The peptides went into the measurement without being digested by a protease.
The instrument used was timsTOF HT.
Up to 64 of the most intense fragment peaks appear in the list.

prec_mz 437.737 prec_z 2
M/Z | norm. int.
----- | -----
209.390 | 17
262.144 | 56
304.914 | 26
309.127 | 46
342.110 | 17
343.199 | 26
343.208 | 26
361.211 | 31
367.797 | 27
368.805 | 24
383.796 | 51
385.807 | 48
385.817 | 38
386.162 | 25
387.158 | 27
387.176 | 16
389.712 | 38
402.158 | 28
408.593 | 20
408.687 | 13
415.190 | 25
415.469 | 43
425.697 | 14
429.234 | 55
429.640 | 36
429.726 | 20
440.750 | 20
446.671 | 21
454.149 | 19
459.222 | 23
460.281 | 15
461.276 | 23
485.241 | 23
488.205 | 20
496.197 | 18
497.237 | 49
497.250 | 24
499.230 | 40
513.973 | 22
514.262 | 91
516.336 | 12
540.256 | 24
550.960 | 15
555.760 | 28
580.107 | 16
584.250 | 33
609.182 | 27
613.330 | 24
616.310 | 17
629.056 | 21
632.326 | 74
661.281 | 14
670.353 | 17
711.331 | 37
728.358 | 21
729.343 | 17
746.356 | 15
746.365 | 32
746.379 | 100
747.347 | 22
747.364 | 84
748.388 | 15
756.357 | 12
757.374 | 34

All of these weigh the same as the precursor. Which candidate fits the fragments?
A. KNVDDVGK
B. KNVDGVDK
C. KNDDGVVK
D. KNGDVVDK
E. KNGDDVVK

It is D, KNGDVVDK. b and y ions that find a matching peak: 3 for A, 7 for B, 3 for C, 9 for D and 5 for E.

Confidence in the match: high, 99%
Fragment matches: 262.144 -> y2 +DK | 361.211 -> y3 +V | 460.281 -> y4 +V | 632.326 -> y6 +GD | 746.365 -> y7 +N | 415.190 -> b4 | 514.262 -> b5 +V | 613.330 -> b6 +V | 728.358 -> b7 +D | 343.199 -> y3-H2O | 729.343 -> y7-NH3 | 497.237 -> b5-NH3 | 711.331 -> b7-NH3